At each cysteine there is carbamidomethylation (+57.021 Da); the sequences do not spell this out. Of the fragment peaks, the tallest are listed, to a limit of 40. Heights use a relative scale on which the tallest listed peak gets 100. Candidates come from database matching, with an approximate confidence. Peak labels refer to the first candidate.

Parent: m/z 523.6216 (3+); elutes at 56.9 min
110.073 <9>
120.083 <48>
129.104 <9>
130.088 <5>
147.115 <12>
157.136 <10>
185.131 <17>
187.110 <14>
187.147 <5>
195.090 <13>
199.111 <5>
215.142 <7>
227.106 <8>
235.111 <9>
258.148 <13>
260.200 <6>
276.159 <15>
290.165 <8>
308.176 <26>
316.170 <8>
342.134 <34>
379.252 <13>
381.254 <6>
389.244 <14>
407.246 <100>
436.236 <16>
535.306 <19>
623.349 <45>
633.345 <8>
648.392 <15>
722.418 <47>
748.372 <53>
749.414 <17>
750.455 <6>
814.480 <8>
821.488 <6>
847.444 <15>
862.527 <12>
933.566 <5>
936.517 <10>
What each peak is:
y1 +K: 147.115
y2 +E: 276.159
y3 +I: 389.244
y5 +SF: 623.349
y6 +V: 722.418
y7 +V: 821.488
y8 +D: 936.517
b2 +HG: 195.090
b3 +L: 308.176
b4 +V: 407.246
b6 +PE: 633.345
b7 +D: 748.372
b8 +V: 847.444
y1-H2O: 129.104
y1-NH3: 130.088
y2-H2O: 258.148
b3-H2O: 290.165
a4: 379.252
internal VS: 187.110
internal PE-CO: 199.111
internal PE: 227.106
internal SF: 235.111
internal PED: 342.134
imm. H: 110.073
imm. F: 120.083
Best hit: HGLVPEDVVSFIEK [99%]
Theoretical neutral mass: 1567.8246 Da
Mass error: +11.7 ppm
Share of listed intensity explained: 77%
Backbone bonds with an ion: 10 of 13
Protein match: Pyridoxal phosphate homeostasis protein (BTBSAS_30107, A0A1D2LWJ8)
Species: Brochothrix thermosphacta
Probable co-eluting peptide: LALTLVGGFR/2 at m/z 523.83, with b2 185.131, y4 436.236, y5 535.306, y6 648.392, y8 862.527, y9 933.566

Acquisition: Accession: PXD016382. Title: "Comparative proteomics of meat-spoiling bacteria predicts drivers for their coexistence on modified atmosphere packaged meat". Proteins were proteolysed with trypsin. Instrument: Q Exactive HF-X, HCD.